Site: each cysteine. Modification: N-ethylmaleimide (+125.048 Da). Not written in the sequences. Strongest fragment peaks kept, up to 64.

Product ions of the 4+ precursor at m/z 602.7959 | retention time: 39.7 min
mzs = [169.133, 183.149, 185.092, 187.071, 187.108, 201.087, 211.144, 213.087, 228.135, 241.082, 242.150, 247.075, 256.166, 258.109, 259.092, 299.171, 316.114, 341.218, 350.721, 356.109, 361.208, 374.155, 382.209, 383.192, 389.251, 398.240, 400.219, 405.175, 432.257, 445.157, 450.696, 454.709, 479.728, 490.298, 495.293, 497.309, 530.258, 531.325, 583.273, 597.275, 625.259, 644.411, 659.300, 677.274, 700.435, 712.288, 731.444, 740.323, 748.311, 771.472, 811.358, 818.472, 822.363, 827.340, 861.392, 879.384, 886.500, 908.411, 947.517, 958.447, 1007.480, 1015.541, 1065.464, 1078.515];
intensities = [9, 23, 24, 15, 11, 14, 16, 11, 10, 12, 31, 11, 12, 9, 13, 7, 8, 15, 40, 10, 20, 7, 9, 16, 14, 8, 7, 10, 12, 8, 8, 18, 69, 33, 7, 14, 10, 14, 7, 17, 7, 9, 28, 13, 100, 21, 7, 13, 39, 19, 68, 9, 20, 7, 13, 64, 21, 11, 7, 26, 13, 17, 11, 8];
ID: VSSAHEEAPVADAEEDAPLTK(+114.04)K
Conf.: near certain, 98%
PTMs: a diglycine remnant of ubiquitin on K21
Formula: C101H162N28O40
Share of listed intensity explained: 39%
Bonds covered: 13 of 21
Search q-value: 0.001
Protein's organism: Caenorhabditis elegans
Precursor neutral mass: 2407.154 Da
Order not fixed by the main ion series: V1-S2, S3-E7, A13-E14, P18-L19, K21-K22
Fragment annotation: 700.435 [y5+], 811.358 [b8+], 350.721 [y5++], 490.298 [y3+], 886.500 [y7+], 771.472 [y6+], 454.709 [b9++], 597.275 [b12++], 1015.541 [y8+], 383.192 [internal-PVAD], 389.251 [y2+], 1007.480 [b10+], 740.323 [b7+], 187.108 [b2+], 908.411 [b9+], 258.109 [internal-ADA], 1078.515 [b11+], 445.157 [internal-DAEE], 316.114 [internal-DAE], 583.273 [internal-PVADAE]

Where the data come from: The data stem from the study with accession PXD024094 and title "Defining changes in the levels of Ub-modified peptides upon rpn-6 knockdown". Material from Caenorhabditis elegans was analysed. Cleaved with trypsin. Mass spectrometer Q Exactive HF, fragmentation HCD.